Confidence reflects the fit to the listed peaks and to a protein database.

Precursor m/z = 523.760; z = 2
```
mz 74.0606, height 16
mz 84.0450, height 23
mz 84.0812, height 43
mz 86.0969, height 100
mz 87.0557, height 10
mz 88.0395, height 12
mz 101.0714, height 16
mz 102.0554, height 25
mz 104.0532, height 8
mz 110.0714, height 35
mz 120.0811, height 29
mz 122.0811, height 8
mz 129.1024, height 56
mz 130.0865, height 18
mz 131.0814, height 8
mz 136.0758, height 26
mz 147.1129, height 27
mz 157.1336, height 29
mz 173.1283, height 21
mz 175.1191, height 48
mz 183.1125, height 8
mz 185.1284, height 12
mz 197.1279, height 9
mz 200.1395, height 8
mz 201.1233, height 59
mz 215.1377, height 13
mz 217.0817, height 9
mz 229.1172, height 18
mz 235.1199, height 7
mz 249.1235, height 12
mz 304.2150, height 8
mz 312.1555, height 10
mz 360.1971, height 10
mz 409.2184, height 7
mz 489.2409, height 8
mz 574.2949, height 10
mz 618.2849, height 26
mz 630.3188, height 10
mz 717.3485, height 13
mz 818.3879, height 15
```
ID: DLTVEEGQR
Reliability: 99%
Modifications: none
Explained intensity: 48%
Bonds covered: 6 of 8
Peptide ends: one end was not made by the enzyme
Labelled peaks: {"74.0606": "Imm-T", "84.0450": "Imm-E-H2O", "86.0969": "Imm-L/I", "88.0395": "a1", "101.0714": "Imm-Q", "102.0554": "Imm-E", "175.1191": "y1", "201.1233": "a2", "229.1172": "b2", "312.1555": "b3-H2O", "360.1971": "y3", "489.2409": "y4", "618.2849": "y5", "717.3485": "y6", "818.3879": "y7"}

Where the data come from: Organisms in this study: Callithrix jacchus and Mus musculus. Postsynaptic density purified by differential and sucrose gradient centrifugation; reduction, carboxymethylation, desalting, trypsin digestion; nano-LC C18 250 min gradient on Q Exactive HF-X, positive mode, top-10 data-dependent acquisition, label-free quantification. Sample conditions: health: normal; time: adult; extract: postsynaptic density fraction. Enzyme: trypsin. Fragment spectra were generated by HCD and measured on Q Exactive HF-X.